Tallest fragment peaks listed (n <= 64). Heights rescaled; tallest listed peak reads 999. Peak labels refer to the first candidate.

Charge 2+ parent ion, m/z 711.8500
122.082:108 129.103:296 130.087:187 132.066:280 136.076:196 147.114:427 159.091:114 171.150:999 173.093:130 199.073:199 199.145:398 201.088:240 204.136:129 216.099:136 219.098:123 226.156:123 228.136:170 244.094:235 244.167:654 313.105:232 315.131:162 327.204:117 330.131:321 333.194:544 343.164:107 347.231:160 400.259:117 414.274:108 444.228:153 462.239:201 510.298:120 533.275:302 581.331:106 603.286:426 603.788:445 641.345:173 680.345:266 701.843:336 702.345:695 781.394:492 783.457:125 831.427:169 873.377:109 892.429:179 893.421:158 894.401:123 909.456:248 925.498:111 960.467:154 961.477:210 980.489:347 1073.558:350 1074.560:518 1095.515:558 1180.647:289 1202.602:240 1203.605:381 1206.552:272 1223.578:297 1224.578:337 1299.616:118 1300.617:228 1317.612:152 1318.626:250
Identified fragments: y1-18 (129.10), y1-17 (130.09), y1 (147.11), W immonium (159.09), a2 (171.15), int AE-28 (173.09), b2 (199.15), int AE (201.09), int QD-28 (216.10), int VQ (228.14), int QD (244.09), int QDA (315.13), b3 (327.20), y2 (333.19), int VQD (343.16), y3-18 (444.23), y3 (462.24), y4 (533.28), y10-18^2 (603.29), y10-18^2 iso1 (603.79), y5 (680.35), y6 (781.39), y7-17 (892.43), y7 (909.46), y8 (980.49), y9 (1095.52), y10-17 (1206.55), y10 (1223.58), y10 iso1 (1224.58)
Potential peptides:
* VVQDAQTFAEWK via the M+1 peak 65%
* VVQ(+0.98)DAQTFAEWK 25%
Either deamidation, or the instrument picked a heavier isotope.
Protein match: Alpha-N-acetylgalactosaminidase (NAGA, P17050)
Residues: 138-149
Neutral mass: 1421.685 Da (M+1 peak)

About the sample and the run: Species: Homo sapiens. Protein digestion was performed with trypsin. Fragmentation | HCD.